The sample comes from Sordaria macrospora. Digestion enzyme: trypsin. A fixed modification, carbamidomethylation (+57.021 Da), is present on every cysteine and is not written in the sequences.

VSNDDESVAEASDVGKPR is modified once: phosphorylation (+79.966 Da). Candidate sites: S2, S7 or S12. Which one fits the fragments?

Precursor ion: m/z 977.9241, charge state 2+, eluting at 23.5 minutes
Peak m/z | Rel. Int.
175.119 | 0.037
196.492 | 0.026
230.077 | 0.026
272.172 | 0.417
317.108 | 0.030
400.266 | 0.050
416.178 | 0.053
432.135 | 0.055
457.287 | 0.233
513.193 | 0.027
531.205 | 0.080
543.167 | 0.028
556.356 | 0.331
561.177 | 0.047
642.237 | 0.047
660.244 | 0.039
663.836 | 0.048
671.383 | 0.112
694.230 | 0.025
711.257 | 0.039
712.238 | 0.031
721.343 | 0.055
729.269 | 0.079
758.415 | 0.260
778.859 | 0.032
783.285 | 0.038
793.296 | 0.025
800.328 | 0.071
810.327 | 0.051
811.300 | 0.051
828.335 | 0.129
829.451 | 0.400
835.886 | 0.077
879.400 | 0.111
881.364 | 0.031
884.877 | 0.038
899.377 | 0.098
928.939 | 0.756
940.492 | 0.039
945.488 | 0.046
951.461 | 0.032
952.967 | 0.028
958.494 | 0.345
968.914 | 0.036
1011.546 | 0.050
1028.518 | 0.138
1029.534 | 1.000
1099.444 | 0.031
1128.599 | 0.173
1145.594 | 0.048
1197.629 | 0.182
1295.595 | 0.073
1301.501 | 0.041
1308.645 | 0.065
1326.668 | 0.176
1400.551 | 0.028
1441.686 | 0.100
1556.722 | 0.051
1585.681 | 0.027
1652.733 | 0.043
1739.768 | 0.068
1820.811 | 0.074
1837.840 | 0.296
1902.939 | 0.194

S7 fits b4 at 416.178, b5 at 531.205 and y12 at 1295.595; the alternative, S2, fails to. The modification must be on S7, not on S12, to fit y8 at 829.451, y9 at 958.494 and y10 at 1029.534. The peptide is VSNDDES[Phospho]VAEASDVGKPR, with the modification on S7.

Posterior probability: 0.99
What each peak is:
175.119	y1
230.077	int. ND
272.172	y2
317.108	int. SND
400.266	y3
416.178	b4
432.135	int. SNDD
457.287	y4
513.193	b5-H2O
531.205	b5
556.356	y5
642.237	b6-H2O
660.244	b6
663.836	y13-H3PO4++
671.383	y6
721.343	y14-H3PO4++
729.269	b7-H3PO4
758.415	y7
778.859	y15-H3PO4++
828.335	b8-H3PO4
829.451	y8
835.886	y16-H3PO4++
879.400	y17-H3PO4++
884.877	y16++
899.377	b9-H3PO4
928.939	p-H3PO4++
940.492	y9-H2O
958.494	y9
968.914	p-H2O++
1029.534	y10
1099.444	b11-H3PO4
1128.599	y11
1197.629	y12-H3PO4
1295.595	y12
1301.501	b13-H3PO4
1326.668	y13-H3PO4
1441.686	y14-H3PO4
1556.722	y15-H3PO4